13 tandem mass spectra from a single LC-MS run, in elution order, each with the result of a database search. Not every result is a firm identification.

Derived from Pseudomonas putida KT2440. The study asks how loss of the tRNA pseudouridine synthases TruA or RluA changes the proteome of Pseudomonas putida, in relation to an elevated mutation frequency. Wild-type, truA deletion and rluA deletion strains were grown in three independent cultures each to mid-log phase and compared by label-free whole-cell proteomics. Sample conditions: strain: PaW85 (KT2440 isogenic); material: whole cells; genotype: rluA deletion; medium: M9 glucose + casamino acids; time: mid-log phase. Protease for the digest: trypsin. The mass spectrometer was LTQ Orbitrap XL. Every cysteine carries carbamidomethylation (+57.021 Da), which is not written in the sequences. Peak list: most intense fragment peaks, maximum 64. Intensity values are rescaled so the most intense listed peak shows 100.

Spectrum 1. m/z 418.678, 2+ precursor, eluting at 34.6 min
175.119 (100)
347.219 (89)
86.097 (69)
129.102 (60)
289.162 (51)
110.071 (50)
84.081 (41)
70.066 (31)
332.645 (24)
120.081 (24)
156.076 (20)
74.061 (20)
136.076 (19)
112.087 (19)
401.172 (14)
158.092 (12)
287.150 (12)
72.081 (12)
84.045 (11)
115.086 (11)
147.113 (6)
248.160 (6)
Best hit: unassigned

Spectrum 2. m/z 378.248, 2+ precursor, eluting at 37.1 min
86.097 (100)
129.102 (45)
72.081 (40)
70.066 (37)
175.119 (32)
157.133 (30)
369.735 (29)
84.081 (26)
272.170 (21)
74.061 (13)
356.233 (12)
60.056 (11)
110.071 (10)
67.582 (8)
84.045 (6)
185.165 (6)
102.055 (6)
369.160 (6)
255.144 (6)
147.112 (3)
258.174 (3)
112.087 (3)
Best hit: KGAVKPR [70%]
Fragment assignments: 175.119 = y1; 272.170 = y2; 356.233 = b4; 255.144 = y2-NH3; 369.735 = p-NH3²⁺; 70.066 = P immonium; 72.081 = V immonium; 84.081 = K-NH3 immonium; 112.087 = R-NH3 immonium

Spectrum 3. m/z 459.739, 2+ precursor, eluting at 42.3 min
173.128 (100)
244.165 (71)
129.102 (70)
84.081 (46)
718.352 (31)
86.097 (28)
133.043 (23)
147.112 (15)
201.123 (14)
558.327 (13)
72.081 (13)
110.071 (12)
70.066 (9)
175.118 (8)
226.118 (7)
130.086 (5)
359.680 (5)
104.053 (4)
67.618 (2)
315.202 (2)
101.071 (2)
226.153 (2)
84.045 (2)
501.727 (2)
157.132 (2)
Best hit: SLCTAAAPK [90%]
Calculated monoisotopic mass: 917.4641 Da
Share of listed intensity explained: 89%
Taxon: Pseudomonas putida
Fragment assignments: 147.112 = y1; 244.165 = y2; 315.202 = y3; 558.327 = y6; 718.352 = y7; 359.680 = y7²⁺; 201.123 = b2; 129.102 = y1-H2O; 130.086 = y1-NH3; 226.153 = y2-H2O; 173.128 = a2; 70.066 = P immonium; 84.081 = K-NH3 immonium; 86.097 = L/I immonium; 133.043 = C(cam) immonium

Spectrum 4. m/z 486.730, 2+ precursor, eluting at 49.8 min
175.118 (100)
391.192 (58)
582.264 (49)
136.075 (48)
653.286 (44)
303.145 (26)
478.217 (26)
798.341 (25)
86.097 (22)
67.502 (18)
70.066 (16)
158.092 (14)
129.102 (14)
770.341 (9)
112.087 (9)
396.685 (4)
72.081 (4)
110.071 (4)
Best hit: YRFDSER [50%]
Fragment assignments: 175.118 = y1; 391.192 = y3; 653.286 = y5; 582.264 = b4; 798.341 = b6; 158.092 = y1-NH3; 396.685 = y6-NH3²⁺; 303.145 = b2-NH3; 770.341 = a6; 478.217 = p-NH3²⁺; 112.087 = R-NH3 immonium; 136.075 = Y immonium

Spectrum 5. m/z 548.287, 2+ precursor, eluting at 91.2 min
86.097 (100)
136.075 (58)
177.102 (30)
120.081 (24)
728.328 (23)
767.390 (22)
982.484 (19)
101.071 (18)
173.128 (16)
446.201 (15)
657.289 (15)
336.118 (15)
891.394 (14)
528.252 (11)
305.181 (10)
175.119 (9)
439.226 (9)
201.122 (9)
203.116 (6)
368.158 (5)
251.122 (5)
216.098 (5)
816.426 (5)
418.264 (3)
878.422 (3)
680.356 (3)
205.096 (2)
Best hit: ISQSFDIASK [85%]
Calculated monoisotopic mass: 1094.5608 Da
Share of listed intensity explained: 53%
Fragment assignments: 305.181 = y3; 418.264 = y4; 680.356 = y6; 767.390 = y7; 982.484 = y9; 201.122 = b2; 878.422 = y8-NH3; 439.226 = y8-H2O²⁺; 173.128 = a2; 216.098 = SQ internal; 86.097 = L/I immonium; 101.071 = Q immonium; 120.081 = F immonium

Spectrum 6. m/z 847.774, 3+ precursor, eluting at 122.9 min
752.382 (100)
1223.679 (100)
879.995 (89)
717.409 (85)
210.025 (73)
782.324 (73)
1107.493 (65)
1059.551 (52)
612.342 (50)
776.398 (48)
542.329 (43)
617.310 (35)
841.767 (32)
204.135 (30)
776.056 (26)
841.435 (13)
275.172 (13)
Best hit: none found

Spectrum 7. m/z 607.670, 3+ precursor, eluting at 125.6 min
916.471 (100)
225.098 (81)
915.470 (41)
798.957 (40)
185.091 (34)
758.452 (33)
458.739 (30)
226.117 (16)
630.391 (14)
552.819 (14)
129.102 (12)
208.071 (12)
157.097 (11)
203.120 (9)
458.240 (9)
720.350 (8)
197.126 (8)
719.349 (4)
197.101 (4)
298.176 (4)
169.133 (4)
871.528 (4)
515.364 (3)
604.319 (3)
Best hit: SHPQLSQATIQDVLRK [90%]
Calculated monoisotopic mass: 1819.9904 Da
Share of listed intensity explained: 39%
Taxon: Pseudomonas putida
Fragment assignments: 515.364 = y4; 630.391 = y5; 758.452 = y6; 871.528 = y7; 798.957 = y14²⁺; 225.098 = b2; 129.102 = y1-H2O; 197.101 = a2
Likely co-fragmented peptide: SPIPVDGICVR [z=2] - 185.091 = b2; 298.176 = b3; 604.319 = y5; 719.349 = y6; 915.470 = y8

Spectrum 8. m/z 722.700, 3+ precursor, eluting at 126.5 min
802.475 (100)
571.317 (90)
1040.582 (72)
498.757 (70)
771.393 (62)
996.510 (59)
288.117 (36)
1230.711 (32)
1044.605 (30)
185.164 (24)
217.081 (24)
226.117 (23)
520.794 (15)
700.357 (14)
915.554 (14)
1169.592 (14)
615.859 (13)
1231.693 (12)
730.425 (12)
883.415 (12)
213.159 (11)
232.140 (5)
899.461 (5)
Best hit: not identified

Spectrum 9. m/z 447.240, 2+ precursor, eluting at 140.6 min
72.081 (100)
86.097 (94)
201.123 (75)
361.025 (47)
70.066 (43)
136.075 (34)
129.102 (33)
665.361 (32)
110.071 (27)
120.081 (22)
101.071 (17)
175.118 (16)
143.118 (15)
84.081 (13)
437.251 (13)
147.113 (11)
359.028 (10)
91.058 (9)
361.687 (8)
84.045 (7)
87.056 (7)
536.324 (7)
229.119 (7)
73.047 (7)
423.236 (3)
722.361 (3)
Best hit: DIELFTR [65%]
Fragment assignments: 175.118 = y1; 423.236 = y3; 536.324 = y4; 665.361 = y5; 229.119 = b2; 201.123 = a2; 84.045 = E-H2O immonium; 86.097 = L/I immonium; 120.081 = F immonium

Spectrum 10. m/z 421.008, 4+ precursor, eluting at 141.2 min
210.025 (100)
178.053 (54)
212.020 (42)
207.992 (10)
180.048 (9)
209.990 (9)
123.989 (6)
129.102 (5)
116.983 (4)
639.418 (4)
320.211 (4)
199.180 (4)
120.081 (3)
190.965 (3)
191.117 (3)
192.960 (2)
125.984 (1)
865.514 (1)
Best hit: unassigned

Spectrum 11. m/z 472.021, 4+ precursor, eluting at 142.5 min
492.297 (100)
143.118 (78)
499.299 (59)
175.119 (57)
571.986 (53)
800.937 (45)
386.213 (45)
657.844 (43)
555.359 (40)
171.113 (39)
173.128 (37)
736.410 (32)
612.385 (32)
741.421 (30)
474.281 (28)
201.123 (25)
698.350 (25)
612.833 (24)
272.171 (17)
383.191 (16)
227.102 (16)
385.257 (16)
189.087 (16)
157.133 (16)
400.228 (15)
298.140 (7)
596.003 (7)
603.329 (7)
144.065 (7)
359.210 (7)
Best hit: KEIAAPMFDLIALSLPR [40%]
Fragment assignments: 175.119 = y1; 272.171 = y2; 385.257 = y3; 499.299 = y9²⁺

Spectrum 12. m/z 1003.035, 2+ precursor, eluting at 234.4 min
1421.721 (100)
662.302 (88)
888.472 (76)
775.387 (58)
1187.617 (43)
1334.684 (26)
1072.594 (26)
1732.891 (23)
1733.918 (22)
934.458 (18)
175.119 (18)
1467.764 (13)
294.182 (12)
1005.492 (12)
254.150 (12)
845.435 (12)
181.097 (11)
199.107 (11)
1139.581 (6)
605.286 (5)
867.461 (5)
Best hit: no reliable match

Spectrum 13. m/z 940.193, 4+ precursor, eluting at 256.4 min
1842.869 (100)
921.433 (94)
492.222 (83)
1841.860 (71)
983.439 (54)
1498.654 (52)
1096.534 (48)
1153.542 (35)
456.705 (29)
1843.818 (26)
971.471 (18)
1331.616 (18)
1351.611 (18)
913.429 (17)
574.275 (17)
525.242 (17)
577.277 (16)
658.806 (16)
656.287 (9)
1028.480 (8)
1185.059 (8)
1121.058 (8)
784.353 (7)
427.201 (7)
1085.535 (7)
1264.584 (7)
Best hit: unidentified